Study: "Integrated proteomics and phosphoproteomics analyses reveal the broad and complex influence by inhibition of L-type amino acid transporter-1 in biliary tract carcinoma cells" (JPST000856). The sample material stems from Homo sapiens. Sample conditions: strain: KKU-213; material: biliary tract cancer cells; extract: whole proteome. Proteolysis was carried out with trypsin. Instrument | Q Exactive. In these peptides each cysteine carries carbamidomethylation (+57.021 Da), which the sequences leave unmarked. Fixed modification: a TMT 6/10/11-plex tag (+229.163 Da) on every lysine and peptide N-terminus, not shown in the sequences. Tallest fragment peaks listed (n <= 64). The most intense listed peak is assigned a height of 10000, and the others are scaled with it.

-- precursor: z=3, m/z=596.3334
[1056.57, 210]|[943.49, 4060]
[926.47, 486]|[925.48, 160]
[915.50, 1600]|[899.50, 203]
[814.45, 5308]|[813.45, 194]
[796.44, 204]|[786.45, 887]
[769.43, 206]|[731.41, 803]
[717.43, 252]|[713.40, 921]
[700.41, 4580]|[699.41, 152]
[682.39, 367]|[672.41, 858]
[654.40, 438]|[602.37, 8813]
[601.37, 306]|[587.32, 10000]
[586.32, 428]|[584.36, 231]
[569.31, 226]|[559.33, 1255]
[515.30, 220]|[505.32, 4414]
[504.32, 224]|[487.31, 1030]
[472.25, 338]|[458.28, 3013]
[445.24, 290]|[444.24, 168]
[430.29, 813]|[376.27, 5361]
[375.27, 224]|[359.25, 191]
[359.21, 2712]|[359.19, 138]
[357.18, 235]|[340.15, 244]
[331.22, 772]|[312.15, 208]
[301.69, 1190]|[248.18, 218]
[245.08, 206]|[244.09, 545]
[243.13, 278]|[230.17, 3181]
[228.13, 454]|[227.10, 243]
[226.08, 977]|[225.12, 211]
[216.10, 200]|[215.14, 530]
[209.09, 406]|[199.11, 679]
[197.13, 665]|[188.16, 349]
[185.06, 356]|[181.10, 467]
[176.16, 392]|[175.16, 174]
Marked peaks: {"y1": 376.27, "y2": 505.32, "y3": 602.37, "y3²⁺": 301.69, "y4": 731.41, "b1": 359.21, "b2": 458.28, "b3": 587.32, "b4": 700.41, "b5": 814.45, "b6": 943.49, "b7": 1056.57, "y1-NH3": 359.25, "y2-H2O": 487.31, "y3-H2O": 584.36, "y4-H2O": 713.40, "b3-H2O": 569.31, "b4-H2O": 682.39, "b5-H2O": 796.44, "b6-H2O": 925.48, "b6-NH3": 926.47, "a1": 331.22, "a2": 430.29, "a3": 559.33, "a4": 672.41, "a5": 786.45, "a6": 915.50, "internal EP-CO": 199.11, "internal EP-H2O": 209.09, "internal EL-CO": 215.14, "internal NE-CO": 216.10, "internal EL-H2O": 225.12, "internal NE-H2O": 226.08, "internal EP": 227.10, "internal LN": 228.13, "internal EL": 243.13, "internal NE": 244.09, "internal ELN": 357.18, "tag ion": 230.17}
Leading candidate: EVELNELEPEK
Estimated probability: 99%
PTMs: only the fixed ones
Formula: C73[13C]8H133N15[15N]2O27
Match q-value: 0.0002
Protein: Amino acid transporter heavy chain SLC3A2 (SLC3A2, P08195)
Organism: Homo sapiens
Neutral mass: 1785.978 Da
Residues whose order the peaks leave open: none